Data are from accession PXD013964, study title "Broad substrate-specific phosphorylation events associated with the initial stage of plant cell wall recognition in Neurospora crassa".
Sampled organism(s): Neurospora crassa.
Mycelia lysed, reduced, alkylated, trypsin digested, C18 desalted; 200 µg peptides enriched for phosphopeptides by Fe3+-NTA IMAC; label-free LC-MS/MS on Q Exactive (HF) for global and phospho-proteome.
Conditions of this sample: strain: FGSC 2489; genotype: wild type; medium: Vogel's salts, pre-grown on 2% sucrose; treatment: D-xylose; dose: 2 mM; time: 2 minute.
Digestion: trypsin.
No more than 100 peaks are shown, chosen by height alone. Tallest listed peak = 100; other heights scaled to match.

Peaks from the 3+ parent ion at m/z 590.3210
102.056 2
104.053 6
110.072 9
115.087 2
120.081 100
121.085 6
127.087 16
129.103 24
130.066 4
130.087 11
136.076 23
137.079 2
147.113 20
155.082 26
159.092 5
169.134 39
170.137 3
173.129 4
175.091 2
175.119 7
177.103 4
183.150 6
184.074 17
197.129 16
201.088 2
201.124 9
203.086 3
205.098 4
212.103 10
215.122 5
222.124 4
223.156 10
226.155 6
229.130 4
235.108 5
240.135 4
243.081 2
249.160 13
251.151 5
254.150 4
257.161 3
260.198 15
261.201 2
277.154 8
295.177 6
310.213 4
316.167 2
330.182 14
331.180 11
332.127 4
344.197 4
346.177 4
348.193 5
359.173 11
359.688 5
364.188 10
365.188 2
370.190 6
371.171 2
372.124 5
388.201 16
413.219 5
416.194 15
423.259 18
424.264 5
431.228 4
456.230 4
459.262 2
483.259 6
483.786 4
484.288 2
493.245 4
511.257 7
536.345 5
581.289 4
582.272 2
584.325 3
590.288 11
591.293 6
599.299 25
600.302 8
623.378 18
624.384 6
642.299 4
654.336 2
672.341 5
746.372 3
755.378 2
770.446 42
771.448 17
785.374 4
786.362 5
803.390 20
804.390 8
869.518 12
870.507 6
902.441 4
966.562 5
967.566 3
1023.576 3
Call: KQMPGGFGPVFSIYLK (very strong, 99%)
Modified residues: none
Monoisotopic mass: 1767.9382 Da
Explained intensity: 78%
Source protein: Cystathionine beta-lyase (NCU00522, Q7SCL5)
Protein positions: 331-346
Organism: Neurospora crassa
Order not fixed by the main ion series: K1-Q2, P4-G6
Interpreted peaks:
120.081: b2-H2O++
770.446: y6+
169.134: internal-PV-CO
155.082: internal-PG
599.299: b6+
129.103: y1-H2O+
136.076: Y immonium
803.390: b8+
147.113: y1+
423.259: y3+
623.378: y5+
771.448: y6+ isotope
197.129: internal-PV
388.201: b3+
127.087: internal-PG-CO
260.198: y2+
416.194: internal-PGGFG
330.182: internal-FSI-H2O
249.160: internal-IY-CO
869.518: y7+
130.087: y1-NH3+
359.173: internal-PGGF
212.103: internal-PGG
364.188: internal-SIY
201.124: internal-SI
804.390: b8+ isotope
600.302: b6+ isotope
277.154: internal-IY
511.257: internal-FSIY
624.384: y5+ isotope
104.053: M immonium
370.190: b3-H2O+
536.345: y4+
235.108: internal-FS
966.562: y8+
424.264: y3+ isotope
348.193: internal-FSI
786.362: b8-NH3+
205.098: internal-GF
254.150: internal-GPV
483.786: y8++
344.197: internal-PVF
173.129: internal-SI-CO
785.374: b8-H2O+
177.103: internal-GF-CO
581.289: b6-H2O+
431.228: internal-PVFS
240.135: b2-NH3+
346.177: internal-SIY-H2O
584.325: precursor-H2O+++
257.161: b2+
170.137: internal-PV-CO isotope
1023.576: y9+
746.372: b7+
967.566: y8+ isotope
371.171: b3-NH3+
755.378: b14++
484.288: y8++ isotope
582.272: b6-NH3+
261.201: y2+ isotope
365.188: internal-SIY isotope
137.079: Y immonium isotope